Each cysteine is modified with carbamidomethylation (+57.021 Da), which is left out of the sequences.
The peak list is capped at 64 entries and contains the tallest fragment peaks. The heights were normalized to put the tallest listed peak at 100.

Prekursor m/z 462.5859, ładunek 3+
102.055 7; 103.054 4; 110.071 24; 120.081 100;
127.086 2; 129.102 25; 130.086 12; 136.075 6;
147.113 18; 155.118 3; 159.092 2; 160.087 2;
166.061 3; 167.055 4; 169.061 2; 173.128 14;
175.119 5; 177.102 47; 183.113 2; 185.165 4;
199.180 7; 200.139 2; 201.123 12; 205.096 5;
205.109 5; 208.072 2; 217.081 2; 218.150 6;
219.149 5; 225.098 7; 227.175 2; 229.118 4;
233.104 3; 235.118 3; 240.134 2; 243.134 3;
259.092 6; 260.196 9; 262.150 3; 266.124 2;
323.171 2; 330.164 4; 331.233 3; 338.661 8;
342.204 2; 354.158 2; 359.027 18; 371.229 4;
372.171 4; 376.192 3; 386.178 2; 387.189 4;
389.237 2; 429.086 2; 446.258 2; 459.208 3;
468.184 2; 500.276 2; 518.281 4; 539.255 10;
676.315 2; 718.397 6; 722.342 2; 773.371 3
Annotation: nothing assigned
Proposed peptide: unassigned

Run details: Proteolytic enzyme: trypsin. Precursors were fragmented using HCD.